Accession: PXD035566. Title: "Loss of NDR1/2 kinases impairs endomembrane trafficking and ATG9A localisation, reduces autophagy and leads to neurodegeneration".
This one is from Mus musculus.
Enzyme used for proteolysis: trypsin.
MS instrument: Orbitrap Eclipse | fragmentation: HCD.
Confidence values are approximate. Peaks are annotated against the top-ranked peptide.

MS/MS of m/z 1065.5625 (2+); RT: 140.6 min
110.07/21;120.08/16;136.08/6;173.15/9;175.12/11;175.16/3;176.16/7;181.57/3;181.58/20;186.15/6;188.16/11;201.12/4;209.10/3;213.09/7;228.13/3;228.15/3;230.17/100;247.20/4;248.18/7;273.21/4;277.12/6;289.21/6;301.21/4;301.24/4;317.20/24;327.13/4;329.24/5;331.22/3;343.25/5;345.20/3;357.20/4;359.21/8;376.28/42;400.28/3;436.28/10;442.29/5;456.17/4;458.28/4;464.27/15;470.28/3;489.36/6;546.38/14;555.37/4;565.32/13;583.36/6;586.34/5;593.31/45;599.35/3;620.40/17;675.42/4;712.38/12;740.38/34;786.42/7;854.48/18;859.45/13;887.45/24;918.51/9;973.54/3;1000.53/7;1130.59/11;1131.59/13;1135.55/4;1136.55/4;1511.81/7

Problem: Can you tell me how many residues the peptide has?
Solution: It has 14 residues.

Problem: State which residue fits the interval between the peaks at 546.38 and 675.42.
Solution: Gap: 129.04 | Match: glutamate (E) | Residue mass: 129.04

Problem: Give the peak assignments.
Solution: y1 +K(+229.16) (376.28); y2 +L (489.36); y3 +G (546.38); y4 +E (675.42); y6 +NE (918.51); y8 +PD (1130.59); b1 +(+229.16)-S (317.20); b2 +F (464.27); b3 +E (593.31); b4 +F (740.38); b5 +F (887.45); b6 +L (1000.53); a1 (289.21); a2 (436.28); a3 (565.32); a4 (712.38); a5 (859.45); internal-PD (213.09); internal-FE (277.12); internal-PDN (327.13); internal-PDNE (456.17); immonium F (120.08); intact tag (230.17); y8 iso1 (1131.59)

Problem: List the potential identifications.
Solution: (+229.16)-SFEFFLPDNEEGLK(+229.16) (near certain)